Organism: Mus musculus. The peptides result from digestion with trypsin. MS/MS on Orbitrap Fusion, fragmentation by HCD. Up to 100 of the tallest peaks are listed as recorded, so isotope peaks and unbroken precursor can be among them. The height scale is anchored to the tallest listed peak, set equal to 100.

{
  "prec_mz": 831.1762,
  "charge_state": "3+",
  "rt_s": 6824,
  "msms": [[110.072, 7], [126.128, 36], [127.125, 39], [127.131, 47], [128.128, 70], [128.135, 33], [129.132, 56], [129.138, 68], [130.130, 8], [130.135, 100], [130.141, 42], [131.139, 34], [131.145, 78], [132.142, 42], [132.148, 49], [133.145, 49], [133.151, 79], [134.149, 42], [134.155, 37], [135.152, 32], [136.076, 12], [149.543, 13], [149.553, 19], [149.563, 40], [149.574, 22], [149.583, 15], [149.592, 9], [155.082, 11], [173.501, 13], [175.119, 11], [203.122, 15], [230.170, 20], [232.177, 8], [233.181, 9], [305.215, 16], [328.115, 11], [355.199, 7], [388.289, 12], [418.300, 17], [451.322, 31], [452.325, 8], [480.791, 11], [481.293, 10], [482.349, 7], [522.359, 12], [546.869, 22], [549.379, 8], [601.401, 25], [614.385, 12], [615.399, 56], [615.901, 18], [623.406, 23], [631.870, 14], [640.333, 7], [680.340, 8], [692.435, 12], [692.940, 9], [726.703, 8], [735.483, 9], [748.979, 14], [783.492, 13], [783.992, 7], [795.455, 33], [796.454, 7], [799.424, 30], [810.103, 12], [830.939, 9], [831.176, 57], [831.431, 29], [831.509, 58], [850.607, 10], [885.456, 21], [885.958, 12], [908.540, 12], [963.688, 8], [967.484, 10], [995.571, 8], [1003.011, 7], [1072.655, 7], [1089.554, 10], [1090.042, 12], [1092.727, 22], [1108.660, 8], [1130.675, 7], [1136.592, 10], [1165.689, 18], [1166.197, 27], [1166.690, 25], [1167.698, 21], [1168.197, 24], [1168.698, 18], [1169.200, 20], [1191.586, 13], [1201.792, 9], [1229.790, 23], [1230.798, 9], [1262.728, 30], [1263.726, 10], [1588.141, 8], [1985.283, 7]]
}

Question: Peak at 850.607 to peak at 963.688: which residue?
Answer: Between the peaks lies a gap of 113.081, matching leucine or isoleucine (L/I), for which the residue mass is 113.084.

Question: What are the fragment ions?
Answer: 110.072 -> imm(H), 126.128 -> reporter, 127.125 -> reporter, 127.131 -> reporter, 128.128 -> reporter, 128.135 -> reporter, 129.132 -> reporter, 129.138 -> reporter, 130.130 -> reporter, 130.135 -> reporter, 130.141 -> reporter, 131.139 -> reporter, 131.145 -> reporter, 132.142 -> reporter, 132.148 -> reporter, 133.145 -> reporter, 133.151 -> reporter, 134.149 -> reporter, 134.155 -> reporter, 135.152 -> reporter, 305.215 -> whole tag, 355.199 -> internal PGLS, 418.300 -> b1, 451.322 -> y1, 452.325 -> y1 M+1, 482.349 -> b3(2+), 522.359 -> y2, 546.869 -> b4(2+), 615.399 -> b5(2+), 615.901 -> b5(2+) M+1, 623.406 -> y3, 631.870 -> y10(2+), 692.435 -> b7(2+), 692.940 -> b7(2+) M+1, 748.979 -> b8(2+), 783.492 -> b9-18(2+), 783.992 -> b9-18(2+) M+1, 795.455 -> y5, 796.454 -> y5 M+1, 831.176 -> precursor(3+), 831.509 -> precursor(3+) M+1, 850.607 -> b2, 908.540 -> y6, 963.688 -> b3, 995.571 -> y7, 1092.727 -> b4, 1108.660 -> y8, 1165.689 -> y9, 1166.690 -> y9 M+1, 1167.698 -> y9 M+2, 1168.698 -> y9 M+3, 1201.792 -> a5, 1229.790 -> b5, 1230.798 -> b5 M+1, 1262.728 -> y10, 1263.726 -> y10 M+1

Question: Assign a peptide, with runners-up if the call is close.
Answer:
1) [TMTpro]-IK[TMTpro]IEHPGLSIGDTAK[TMTpro], probability 99%

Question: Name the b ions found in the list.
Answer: b1, b2, b3, b4, b5, b7 and b8.

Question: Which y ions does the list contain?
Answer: y1, y2, y3, y5, y6, y7, y8, y9 and y10.